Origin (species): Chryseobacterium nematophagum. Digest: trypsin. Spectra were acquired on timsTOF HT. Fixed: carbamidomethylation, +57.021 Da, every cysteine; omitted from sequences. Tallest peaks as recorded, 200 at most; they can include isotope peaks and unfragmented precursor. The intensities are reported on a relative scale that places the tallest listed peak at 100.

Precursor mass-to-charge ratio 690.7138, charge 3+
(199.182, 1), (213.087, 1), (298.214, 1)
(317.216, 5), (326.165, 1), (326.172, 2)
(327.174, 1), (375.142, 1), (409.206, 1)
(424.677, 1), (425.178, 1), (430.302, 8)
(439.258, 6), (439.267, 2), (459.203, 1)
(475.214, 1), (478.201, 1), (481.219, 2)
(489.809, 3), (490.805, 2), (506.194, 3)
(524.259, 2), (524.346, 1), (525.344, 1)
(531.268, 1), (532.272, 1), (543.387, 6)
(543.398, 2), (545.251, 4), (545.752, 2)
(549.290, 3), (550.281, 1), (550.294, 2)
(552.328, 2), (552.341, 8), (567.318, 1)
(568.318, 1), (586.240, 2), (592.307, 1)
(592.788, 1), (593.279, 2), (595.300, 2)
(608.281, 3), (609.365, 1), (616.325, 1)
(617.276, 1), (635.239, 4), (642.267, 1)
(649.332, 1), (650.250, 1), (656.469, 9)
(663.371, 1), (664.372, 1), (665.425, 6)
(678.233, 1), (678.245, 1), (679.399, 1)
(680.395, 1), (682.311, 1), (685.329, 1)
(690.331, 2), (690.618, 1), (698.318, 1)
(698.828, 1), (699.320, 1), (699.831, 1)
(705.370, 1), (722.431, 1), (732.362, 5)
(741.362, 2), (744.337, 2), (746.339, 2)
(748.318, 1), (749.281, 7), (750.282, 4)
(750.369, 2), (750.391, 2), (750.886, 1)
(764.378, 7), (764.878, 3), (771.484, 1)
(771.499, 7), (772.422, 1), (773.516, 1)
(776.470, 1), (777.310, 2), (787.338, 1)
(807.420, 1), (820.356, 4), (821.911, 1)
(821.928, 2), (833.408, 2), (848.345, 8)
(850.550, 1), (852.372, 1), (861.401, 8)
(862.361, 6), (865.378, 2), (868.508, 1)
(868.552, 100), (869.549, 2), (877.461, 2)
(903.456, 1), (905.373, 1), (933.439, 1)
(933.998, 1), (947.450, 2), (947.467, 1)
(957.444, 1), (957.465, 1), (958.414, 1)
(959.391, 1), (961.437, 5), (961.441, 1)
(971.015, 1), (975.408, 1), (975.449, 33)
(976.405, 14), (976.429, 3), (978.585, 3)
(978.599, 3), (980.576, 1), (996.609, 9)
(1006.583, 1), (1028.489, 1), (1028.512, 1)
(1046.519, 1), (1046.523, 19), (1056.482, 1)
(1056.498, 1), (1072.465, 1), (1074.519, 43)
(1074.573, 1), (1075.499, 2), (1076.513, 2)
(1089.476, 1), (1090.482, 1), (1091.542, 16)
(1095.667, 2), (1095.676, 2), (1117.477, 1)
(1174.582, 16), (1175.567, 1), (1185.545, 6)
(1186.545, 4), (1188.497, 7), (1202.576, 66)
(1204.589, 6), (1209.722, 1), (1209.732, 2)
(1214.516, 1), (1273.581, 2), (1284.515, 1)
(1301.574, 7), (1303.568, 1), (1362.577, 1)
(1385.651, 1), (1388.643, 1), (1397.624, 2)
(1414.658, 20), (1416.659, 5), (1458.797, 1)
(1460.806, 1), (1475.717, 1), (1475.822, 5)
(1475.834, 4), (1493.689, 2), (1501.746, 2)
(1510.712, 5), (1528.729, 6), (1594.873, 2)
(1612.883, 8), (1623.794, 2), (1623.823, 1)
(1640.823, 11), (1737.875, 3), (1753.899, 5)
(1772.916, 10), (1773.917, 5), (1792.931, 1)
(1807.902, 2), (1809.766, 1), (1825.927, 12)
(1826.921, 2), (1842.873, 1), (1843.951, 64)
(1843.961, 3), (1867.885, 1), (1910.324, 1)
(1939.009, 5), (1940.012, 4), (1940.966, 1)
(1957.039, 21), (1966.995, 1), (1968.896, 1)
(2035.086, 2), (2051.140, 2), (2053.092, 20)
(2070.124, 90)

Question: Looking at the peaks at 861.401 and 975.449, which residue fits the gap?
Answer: It works out to 114.048, which fits asparagine (N) (residue mass 114.043).

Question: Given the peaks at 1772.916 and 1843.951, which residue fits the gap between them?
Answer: Measured gap 71.035 versus residue mass 71.037: a match to alanine (A).

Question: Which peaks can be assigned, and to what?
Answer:
| m/z | ion |
|---|---|
| 868.552 | y8 |
| 2070.124 | prec |
| 1202.576 | b10 |
| 1843.951 | y16 |
| 1074.519 | b9 |
| 975.449 | b8 |
| 1957.039 | y17 |
| 1414.658 | b12 |
| 1046.523 | a9 |
| 1174.582 | a10 |
| 1825.927 | y16-H2O |
| 1640.823 | b14 |
| 1772.916 | y15 |
| 996.609 | y9 |
| 656.469 | y6 |
| 1612.883 | y14 |
| 552.341 | internal PDILI |
| 861.401 | b7 |
| 430.302 | y4 |
| 764.378 | b13++ |
| 771.499 | y7 |
| 439.258 | internal PDIL |
| 665.425 | internal PDILIL |
| 543.387 | y5 |
| 1185.545 | b10-NH3 |
| 1510.712 | b13-NH3 |
| 317.216 | y3 |
| 1753.899 | b15 |
| 732.362 | b6 |
| 1773.917 | y15 isotope |
| 1939.009 | y17-H2O |
| 1475.822 | y13 |
| 1940.012 | y17-H2O isotope |
| 1186.545 | b10-NH3 isotope |
| 506.194 | internal ACHH |
| 978.599 | y9-H2O |
| 764.878 | b13++ isotope |
| 489.809 | y9-H2O++ |
| 1095.676 | y10 |
| 1397.624 | b12-NH3 |
| 947.450 | a8 |
| 1826.921 | y16-H2O isotope |
| 593.279 | b10-NH3++ |
| 326.172 | internal PDI |
| 1623.794 | b14-NH3 |
| 1594.873 | y14-H2O |
| 877.461 | b15++ |
| 595.300 | b5 |
| 869.549 | y8 isotope |
| 1209.732 | y11 |
| 833.408 | a7 |
| 1056.498 | b9-H2O |
| 698.828 | b12-H2O++ |
| 298.214 | b3 |
| 592.788 | b10-H2O++ |
| 327.174 | internal PDI isotope |
| 213.087 | internal PD |
| 957.444 | b8-H2O |
| 850.550 | y8-H2O |
| 958.414 | b8-NH3 |
| 933.998 | b16++ |
| 1458.797 | y13-NH3 |
| 199.182 | a2 |

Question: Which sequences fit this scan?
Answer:
  LIACHHENVQPDILILGK [99%]

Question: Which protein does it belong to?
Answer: ornithine aminotransferase (rocD, A0A3M7TM28), residues 247 to 264.

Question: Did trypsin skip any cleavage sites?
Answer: Missed sites: 0.